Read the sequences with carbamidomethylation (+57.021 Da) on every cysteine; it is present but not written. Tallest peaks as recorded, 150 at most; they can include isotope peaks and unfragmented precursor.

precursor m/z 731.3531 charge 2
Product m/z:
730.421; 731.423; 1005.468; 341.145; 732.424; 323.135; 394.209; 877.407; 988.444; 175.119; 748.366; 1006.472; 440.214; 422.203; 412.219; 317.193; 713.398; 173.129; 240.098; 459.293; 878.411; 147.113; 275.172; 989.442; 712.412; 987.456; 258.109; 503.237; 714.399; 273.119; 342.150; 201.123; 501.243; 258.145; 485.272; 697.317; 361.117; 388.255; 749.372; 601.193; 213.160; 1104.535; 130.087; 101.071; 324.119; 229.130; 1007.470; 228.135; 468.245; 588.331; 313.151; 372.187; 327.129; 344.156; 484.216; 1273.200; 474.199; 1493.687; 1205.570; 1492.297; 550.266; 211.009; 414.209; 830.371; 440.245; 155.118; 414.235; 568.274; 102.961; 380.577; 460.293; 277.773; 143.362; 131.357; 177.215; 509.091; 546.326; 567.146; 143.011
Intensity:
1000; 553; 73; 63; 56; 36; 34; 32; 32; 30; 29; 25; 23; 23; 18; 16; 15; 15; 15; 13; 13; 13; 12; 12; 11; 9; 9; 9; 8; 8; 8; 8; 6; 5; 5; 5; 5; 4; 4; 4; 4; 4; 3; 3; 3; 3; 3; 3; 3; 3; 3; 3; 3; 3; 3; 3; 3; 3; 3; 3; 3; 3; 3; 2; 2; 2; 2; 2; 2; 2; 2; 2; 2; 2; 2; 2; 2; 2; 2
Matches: {"QQTVQECEALQK": "99%"}
Explained intensity: 20% | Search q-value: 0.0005 | Order taken from the database: Q1-T3
Peaks accounted for:
* 101.071 = a1+
* 130.087 = y1-NH3+
* 147.113 = y1+
* 173.129 = internal TV-CO
* 201.123 = internal TV
* 228.135 = internal VQ
* 229.130 = a2+
* 240.098 = b2-NH3+
* 258.109 = internal QE
* 258.145 = y2-NH3+
* 275.172 = y2+
* 341.145 = b3-NH3+
* 342.150 = b3-NH3+ 13C
* 361.117 = internal CEA
* 388.255 = y3+
* 440.214 = b4-NH3+
* 459.293 = y4+
* 460.293 = y4+ 13C
* 474.199 = internal CEAL
* 503.237 = y8++
* 568.274 = b5-NH3+
* 588.331 = y5+
* 697.317 = b6-NH3+
* 748.366 = y6+
* 749.372 = y6+ 13C
* 877.407 = y7+
* 878.411 = y7+ 13C
* 987.456 = y8-H2O+
* 988.444 = y8-NH3+
* 989.442 = y8-NH3+ 13C
* 1005.468 = y8+
* 1006.472 = y8+ 13C
* 1007.470 = y8+ 13C2
* 1104.535 = y9+

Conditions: Material from Synechocystis sp. PCC 6803 substr. GT-I was analysed. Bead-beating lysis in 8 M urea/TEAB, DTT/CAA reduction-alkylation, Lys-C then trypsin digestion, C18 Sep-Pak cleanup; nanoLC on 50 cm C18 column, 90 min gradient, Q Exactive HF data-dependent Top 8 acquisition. Conditions of this sample: strain: PCC 6803 substrain GT-I; material: cells; medium: BG-11; setting: turbidostat photobioreactor, artificial day-night light regime, 7% CO2. Digest: trypsin. For these measurements the instrument was Q Exactive HF and fragmentation was done by HCD.